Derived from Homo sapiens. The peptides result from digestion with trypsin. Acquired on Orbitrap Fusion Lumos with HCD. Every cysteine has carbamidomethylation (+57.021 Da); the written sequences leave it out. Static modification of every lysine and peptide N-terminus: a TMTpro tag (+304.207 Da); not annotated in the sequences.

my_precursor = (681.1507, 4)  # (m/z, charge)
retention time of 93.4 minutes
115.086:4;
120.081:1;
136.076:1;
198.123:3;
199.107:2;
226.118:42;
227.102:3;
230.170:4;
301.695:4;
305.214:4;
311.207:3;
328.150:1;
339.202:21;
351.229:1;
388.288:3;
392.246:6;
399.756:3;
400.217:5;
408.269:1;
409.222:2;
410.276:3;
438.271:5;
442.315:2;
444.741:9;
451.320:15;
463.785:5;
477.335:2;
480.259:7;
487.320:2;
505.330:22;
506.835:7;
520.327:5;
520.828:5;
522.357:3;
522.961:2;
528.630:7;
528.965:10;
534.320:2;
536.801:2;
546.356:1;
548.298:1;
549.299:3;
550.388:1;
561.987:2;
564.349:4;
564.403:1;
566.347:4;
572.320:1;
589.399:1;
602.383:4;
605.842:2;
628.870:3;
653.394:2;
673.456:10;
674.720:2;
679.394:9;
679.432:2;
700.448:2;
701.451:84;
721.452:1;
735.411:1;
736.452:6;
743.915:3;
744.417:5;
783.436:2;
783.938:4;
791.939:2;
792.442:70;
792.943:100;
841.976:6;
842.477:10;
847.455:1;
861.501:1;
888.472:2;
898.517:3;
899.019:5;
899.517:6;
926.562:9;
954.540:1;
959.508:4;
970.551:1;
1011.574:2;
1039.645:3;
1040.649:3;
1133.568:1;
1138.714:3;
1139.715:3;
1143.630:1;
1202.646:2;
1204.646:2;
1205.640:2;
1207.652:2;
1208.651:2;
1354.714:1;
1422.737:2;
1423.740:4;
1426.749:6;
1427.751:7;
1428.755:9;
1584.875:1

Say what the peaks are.
internal-PQ-28 at 198.123 | internal-PE-28 at 199.107 | internal-PQ at 226.118 | internal-PE at 227.102 | intact tag at 305.214 | internal-PET at 328.150 | internal-PQL at 339.202 | b1 at 392.246 | internal-VPQL at 438.271 | y2(2+) at 442.315 | y1 at 451.320 | a2 at 477.335 | b2-18 at 487.320 | b2 at 505.330 | y3(2+) at 506.835 | y8(3+) at 528.630 | y8(3+) 13C at 528.965 | y4(2+) at 564.349 | b3 at 602.383 | y5(2+) at 628.870 | a4 at 673.456 | y6(2+) at 679.394 | b4 at 701.451 | y7(2+) at 743.915 | y7(2+) 13C at 744.417 | y8-18(2+) at 783.436 | y8-18(2+) 13C at 783.938 | y8(2+) at 792.442 | y8(2+) 13C at 792.943 | y9(2+) at 841.976 | y9(2+) 13C at 842.477 | y10(2+) at 898.517 | y10(2+) 13C at 899.019 | y10(2+) 13C2 at 899.517 | b6 at 926.562 | b7 at 1039.645 | b7 13C at 1040.649 | b8 at 1138.714 | b8 13C at 1139.715

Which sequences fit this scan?
#1 SLPVPQLVPETEDEKK 0.99